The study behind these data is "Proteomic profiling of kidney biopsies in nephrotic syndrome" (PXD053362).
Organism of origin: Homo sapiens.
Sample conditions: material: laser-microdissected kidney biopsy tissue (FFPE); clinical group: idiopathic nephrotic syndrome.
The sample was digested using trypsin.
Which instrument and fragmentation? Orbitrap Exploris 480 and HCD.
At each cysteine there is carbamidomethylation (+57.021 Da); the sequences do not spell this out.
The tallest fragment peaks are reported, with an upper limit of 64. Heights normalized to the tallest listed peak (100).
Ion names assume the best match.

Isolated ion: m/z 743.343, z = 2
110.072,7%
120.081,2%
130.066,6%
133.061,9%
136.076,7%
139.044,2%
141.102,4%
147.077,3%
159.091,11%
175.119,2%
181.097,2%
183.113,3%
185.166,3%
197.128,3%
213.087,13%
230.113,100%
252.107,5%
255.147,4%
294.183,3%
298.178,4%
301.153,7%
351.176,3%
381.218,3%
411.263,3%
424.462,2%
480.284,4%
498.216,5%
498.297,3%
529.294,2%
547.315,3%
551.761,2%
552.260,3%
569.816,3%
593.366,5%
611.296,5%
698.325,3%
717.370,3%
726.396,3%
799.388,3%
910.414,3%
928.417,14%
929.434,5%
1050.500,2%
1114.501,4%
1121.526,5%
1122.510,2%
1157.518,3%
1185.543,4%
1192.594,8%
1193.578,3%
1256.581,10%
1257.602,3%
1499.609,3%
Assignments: 110.072 imm. H, 133.061 y1, 159.091 imm. W, 213.087 y2-NH3, 230.113 y2, 252.107 b2, 301.153 y3, 351.176 b3, 498.216 b4, 611.296 b5, 698.325 b6, 799.388 b7, 910.414 b8-H2O, 928.417 b8, 1050.500 b9-CH4SO, 1114.501 b9, 1185.543 b10, 1256.581 b11
Rank 1: HNVM[Oxidation]ISTEWAAPN
How sure: secure
Lower-ranked matches: none close
Elemental formula: C64H96N18O21S | Bonds covered: 11 of 12 | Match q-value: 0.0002 | Precursor neutral mass: 1484.671 Da | Specificity: one end was not made by the enzyme | Order not fixed by the main ion series: H1-N2